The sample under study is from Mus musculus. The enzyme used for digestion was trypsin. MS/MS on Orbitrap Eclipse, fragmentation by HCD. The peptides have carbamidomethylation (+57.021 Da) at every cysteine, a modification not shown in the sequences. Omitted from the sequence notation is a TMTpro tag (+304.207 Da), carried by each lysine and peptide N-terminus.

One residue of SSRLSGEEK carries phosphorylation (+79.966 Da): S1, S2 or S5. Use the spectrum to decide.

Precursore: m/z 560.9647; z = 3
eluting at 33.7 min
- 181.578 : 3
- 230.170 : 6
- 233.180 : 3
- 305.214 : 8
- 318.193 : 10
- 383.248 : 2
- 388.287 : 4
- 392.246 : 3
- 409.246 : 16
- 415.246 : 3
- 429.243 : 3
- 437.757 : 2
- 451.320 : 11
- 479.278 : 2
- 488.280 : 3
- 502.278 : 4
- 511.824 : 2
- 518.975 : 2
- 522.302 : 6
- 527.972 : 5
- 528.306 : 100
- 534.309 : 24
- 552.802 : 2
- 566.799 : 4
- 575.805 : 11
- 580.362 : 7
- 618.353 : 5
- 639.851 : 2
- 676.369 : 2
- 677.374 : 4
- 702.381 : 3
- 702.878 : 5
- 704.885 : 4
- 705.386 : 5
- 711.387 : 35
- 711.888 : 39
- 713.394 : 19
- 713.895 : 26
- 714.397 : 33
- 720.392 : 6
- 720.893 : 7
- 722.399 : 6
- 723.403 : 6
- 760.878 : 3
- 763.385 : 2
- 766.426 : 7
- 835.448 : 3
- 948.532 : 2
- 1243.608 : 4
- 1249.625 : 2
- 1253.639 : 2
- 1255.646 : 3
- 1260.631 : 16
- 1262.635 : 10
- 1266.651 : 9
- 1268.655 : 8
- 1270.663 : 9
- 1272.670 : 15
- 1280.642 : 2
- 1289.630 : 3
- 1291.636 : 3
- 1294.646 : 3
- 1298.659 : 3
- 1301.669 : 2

The modification must be on S5, not on S2, to fit b3^2 at 318.193 and b2 at 479.278. The observation of b3^2 at 318.193, b1 at 392.246 and y8 at 1289.630 is consistent with S5 and inconsistent with S1. S5 bears the modification, and the peptide is SSRLS(ph)GEEK.

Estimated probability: 0.99
Peak identities: y1 at 451.320; y2 at 580.362; y4 at 766.426; y8 at 1289.630; b1 at 392.246; b2 at 479.278; b3^2 at 318.193; y5-H3PO4 at 835.448; y6-H3PO4 at 948.532; b3-NH3 at 618.353; b5-H3PO4^2 at 409.246; b6-H3PO4^2 at 437.757; b7-H3PO4^2 at 502.278; b8-H3PO4^2 at 566.799; parent-H3PO4^3 at 528.306; intact tag at 305.214